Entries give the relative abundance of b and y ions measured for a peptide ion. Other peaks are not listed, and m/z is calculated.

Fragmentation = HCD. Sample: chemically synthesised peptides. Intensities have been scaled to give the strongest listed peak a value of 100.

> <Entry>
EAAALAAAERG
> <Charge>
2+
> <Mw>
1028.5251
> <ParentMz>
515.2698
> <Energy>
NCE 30
201.087: 15 = b(2); 232.140: 4 = y(2); 272.124: 19 = b(3); 343.161: 15 = b(4); 361.183: 6 = y(3); 432.220: 19 = y(4)
456.245: 5 = b(5); 503.257: 52 = y(5); 527.282: 2 = b(6); 574.294: 100 = y(6); 687.378: 47 = y(7); 758.416: 24 = y(8)
829.453: 19 = y(9); 900.490: 1 = y(10)

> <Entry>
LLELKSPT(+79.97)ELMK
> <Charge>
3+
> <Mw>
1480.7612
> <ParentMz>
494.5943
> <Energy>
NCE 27
147.113: 25 = y(1); 227.175: 69 = b(2); 278.153: 14 = y(2); 356.218: 13 = b(3); 507.240: 24 = y(8)++; 563.783: 27 = y(9)++
628.304: 100 = y(10)++; 684.846: 63 = y(11)++; 885.379: 28 = y(7); 1013.474: 16 = y(8)

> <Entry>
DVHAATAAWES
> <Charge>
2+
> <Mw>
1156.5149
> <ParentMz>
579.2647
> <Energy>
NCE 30
106.050: 10 = y(1); 235.092: 10 = y(2); 333.664: 1 = b(7)++; 352.162: 12 = b(3); 369.182: 3 = b(8)++; 421.172: 3 = y(3)
423.199: 16 = b(4); 462.222: 5 = b(9)++; 494.236: 18 = b(5); 526.743: 3 = b(10)++; 595.283: 14 = b(6); 666.321: 28 = b(7)
737.358: 100 = b(8); 806.368: 4 = y(8); 923.437: 23 = b(9); 1052.480: 1 = b(10)

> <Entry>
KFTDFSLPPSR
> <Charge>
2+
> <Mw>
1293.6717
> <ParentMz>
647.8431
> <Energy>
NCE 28
175.119: 15 = y(1); 276.171: 25 = b(2); 359.204: 10 = y(3); 377.218: 7 = b(3); 456.257: 100 = y(4); 492.245: 24 = b(4)
569.341: 18 = y(5); 656.373: 38 = y(6); 726.346: 5 = b(6); 803.441: 45 = y(7); 839.430: 29 = b(7); 918.468: 30 = y(8)
1019.516: 72 = y(9); 1120.567: 2 = b(10); 1166.584: 48 = y(10)

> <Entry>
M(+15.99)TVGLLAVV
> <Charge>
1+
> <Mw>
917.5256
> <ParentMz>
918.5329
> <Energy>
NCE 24
249.090: 4 = b(2); 288.192: 1 = y(3); 348.159: 5 = b(3); 401.276: 1 = y(4); 405.180: 6 = b(4); 514.360: 1 = y(5)
518.264: 27 = b(5); 571.381: 6 = y(6); 631.348: 42 = b(6); 702.385: 84 = b(7); 801.454: 100 = b(8)

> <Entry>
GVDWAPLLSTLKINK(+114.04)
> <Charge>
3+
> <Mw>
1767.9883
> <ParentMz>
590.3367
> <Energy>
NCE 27
157.097: 25 = b(2); 261.156: 11 = y(1); 272.124: 16 = b(3); 375.199: 9 = y(2); 458.203: 4 = b(4); 459.274: 2 = y(7)++
488.283: 5 = y(3); 515.816: 2 = y(8)++; 529.241: 10 = b(5); 572.358: 1 = y(9)++; 616.378: 10 = y(4); 620.885: 100 = y(10)++
656.403: 46 = y(11)++; 729.462: 8 = y(5); 739.377: 2 = b(7); 749.443: 8 = y(12)++; 806.956: 16 = y(13)++; 830.509: 9 = y(6)
917.541: 26 = y(7); 1030.625: 14 = y(8); 1143.710: 3 = y(9); 1240.762: 12 = y(10)

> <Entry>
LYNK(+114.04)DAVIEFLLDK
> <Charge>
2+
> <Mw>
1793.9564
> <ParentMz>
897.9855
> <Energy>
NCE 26
147.113: 6 = y(1); 262.140: 17 = y(2); 277.155: 10 = b(2); 375.224: 18 = y(3); 391.198: 11 = b(3); 488.308: 12 = y(4)
633.336: 24 = b(4); 635.376: 12 = y(5); 654.335: 5 = b(10)++; 702.890: 15 = y(11)++; 748.362: 16 = b(5); 759.912: 100 = y(12)++
764.419: 32 = y(6); 819.400: 14 = b(6); 841.443: 43 = y(13)++; 877.503: 41 = y(7); 918.468: 22 = b(7); 976.571: 24 = y(8)
1031.552: 12 = b(8); 1047.609: 25 = y(9); 1160.595: 11 = b(9); 1162.635: 49 = y(10); 1307.663: 8 = b(10); 1404.773: 14 = y(11)
1420.747: 9 = b(11); 1518.816: 12 = y(12); 1533.831: 6 = b(12); 1648.858: 5 = b(13)